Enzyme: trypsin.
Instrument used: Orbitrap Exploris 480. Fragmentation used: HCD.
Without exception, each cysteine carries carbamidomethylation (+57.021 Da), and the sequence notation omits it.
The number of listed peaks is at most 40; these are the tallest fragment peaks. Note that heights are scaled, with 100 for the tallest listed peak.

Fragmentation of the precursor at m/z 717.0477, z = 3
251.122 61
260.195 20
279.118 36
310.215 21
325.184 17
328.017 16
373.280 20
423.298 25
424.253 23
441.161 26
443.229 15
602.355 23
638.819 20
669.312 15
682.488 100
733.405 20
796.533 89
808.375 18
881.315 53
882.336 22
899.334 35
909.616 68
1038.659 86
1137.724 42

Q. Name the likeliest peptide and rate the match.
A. {"MFMDTDASLVEINPLVILK": "secure"}

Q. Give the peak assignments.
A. 251.122 = a2 | 260.195 = y2 | 279.118 = b2 | 310.215 = internal PLV | 373.280 = y3 | 423.298 = internal PLVI | 424.253 = internal NPLV | 682.488 = y6 | 796.533 = y7 | 881.315 = b8-18 | 899.334 = b8 | 909.616 = y8 | 1038.659 = y9 | 1137.724 = y10

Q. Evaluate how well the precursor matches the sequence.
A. Calculation gives m/z 717.0476, hence an error of +0.1 ppm.

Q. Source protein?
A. Succinate--CoA ligase [ADP-forming] subunit beta (sucC, Q1D6I9), residues 187 to 205.

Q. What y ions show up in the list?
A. y2, y3, y6, y7, y8, y9 and y10.

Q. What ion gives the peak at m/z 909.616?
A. m/z 909.616: y8, the last 8 residues (INPLVILK), charge 1+.